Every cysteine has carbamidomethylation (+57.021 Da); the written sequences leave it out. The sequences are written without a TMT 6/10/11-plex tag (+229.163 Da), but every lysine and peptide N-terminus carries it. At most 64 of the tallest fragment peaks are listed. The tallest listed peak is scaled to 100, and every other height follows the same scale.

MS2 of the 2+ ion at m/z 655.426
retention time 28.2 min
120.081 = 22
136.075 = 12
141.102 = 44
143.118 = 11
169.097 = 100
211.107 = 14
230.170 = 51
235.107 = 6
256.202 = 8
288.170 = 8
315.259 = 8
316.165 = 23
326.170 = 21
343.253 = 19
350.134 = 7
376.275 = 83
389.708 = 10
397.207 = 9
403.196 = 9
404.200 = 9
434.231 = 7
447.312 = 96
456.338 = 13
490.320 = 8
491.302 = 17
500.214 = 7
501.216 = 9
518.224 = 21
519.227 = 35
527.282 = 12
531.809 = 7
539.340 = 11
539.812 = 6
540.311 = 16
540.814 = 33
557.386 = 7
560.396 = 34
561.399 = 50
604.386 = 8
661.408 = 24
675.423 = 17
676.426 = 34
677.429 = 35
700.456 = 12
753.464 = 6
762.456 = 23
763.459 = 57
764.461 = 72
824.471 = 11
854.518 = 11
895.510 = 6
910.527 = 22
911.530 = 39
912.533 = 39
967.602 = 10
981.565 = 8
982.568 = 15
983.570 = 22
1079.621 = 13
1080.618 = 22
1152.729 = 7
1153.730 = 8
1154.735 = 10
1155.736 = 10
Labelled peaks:
376.275  y1 +K
539.340  y2 +Y
753.464  y4 +TL
854.518  y5 +T
967.602  y6 +L
343.253  b1 +L
456.338  b2 +L
557.386  b3 +T
315.259  a1
136.075  imm. Y
230.170  intact tag
First choice: LLTTLYK [fairly confident]
Modified residues: only the fixed ones; Bonds covered: 5 of 6; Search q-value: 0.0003; Protein's organism: Chaetomium thermophilum; Measured neutral mass: 1308.837 Da; Order not shown by the fragments: T4-L5

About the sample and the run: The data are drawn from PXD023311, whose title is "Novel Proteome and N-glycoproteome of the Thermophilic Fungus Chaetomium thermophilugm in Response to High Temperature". Origin (species): Thermochaetoides thermophila. Conditions of this sample: strain: CGMCC 3.17990; material: mycelium; medium: CCM medium; time: 3 days growth; temperature: 30, 50 and 55 °C mixed in one TMT set; fraction: 17. Proteins were digested with trypsin. Mass spectrometer: Q Exactive Plus. Fragmentation method: HCD.